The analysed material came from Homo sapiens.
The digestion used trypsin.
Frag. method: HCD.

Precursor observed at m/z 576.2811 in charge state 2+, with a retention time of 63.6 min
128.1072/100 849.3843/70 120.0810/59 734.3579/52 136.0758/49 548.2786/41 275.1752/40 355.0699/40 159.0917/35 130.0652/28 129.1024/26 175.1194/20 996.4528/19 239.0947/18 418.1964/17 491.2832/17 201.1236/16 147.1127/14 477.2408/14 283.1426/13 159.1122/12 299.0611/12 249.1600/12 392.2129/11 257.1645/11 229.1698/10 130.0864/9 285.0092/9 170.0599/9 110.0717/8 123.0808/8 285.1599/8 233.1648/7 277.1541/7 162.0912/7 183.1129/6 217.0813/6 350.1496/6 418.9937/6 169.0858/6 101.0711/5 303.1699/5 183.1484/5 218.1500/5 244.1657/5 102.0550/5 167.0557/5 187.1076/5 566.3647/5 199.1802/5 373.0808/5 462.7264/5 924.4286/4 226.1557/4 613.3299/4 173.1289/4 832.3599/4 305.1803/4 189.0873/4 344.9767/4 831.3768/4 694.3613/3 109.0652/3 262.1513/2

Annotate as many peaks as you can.
y1 +R at 175.1194; y2 +S at 262.1513; y4 +NT at 477.2408; y5 +A at 548.2786; y6 +W at 734.3579; y7 +D at 849.3843; y8 +F at 996.4528; b2 +(+42.01)-LF at 303.1699; b3 +D at 418.1964; y7-H2O at 831.3768; y7-NH3 at 832.3599; b2-H2O at 285.1599; a1 at 128.1072; a2 at 275.1752; TS internal at 189.0873; Imm-F at 120.0810; Imm-W at 159.0917

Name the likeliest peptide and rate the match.
1. (+42.01)-LFDWANTSR	99%

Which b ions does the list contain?
b2 and b3.